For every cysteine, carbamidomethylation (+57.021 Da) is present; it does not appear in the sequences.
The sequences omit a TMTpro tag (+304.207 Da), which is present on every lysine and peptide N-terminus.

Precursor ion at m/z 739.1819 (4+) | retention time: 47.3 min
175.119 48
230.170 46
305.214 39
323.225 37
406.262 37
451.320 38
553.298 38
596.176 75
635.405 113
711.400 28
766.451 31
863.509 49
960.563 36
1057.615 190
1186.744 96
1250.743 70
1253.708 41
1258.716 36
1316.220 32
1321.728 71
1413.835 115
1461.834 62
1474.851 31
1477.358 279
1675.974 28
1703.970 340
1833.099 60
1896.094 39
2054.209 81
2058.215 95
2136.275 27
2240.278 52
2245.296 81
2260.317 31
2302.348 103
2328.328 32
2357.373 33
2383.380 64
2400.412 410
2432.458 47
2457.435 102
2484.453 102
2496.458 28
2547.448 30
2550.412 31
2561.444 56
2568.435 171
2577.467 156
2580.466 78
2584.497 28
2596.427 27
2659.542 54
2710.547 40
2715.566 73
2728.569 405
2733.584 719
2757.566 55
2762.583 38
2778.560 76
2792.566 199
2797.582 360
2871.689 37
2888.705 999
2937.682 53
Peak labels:
y1+	175.119
y7+	766.451
y8+	863.509
y9+	960.563
y10+	1057.615
y16+	1703.970
y17+	2136.275
b1+	406.262
b2+	553.298
b6+	1250.743
y14-NH3+	1461.834
y21-CH4SO+	2484.453
b6-CH4SO+	1186.744
b12-CH4SO+	1833.099
b19-NH3+	2577.467
b21-NH3+	2762.583
prec++	1477.358
cleaved tag	305.214
Ranked matches:
1. TM(ox)PPAKPQPPARPPPPVLPANR [0.90]
PTMs: oxidation on M2
Chemical formula: C122[13C]14H223N33[15N]4O33S
Calculated monoisotopic mass: 2952.6981 Da
Error: +0.1 ppm
Explained intensity: 24%
Bonds covered: 9 of 21
Protein: Programmed cell death 6-interacting protein (Pdcd6ip, Q9QZA2)
Species: Rattus norvegicus
Precursor neutral mass: 2952.698 Da
Residues whose order the peaks leave open: P3-A5, P7-R12, P16-N21

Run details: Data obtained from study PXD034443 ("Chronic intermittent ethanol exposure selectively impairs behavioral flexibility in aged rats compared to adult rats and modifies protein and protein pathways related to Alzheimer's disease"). Organism(s): Rattus norvegicus. Experimental condition: material: hippocampus; time: young adult (8 weeks old at start); tmt mix: ethanol gavage and water gavage rats; fraction: 13. Enzymatic digestion was performed using trypsin. Recorded on Q Exactive HF.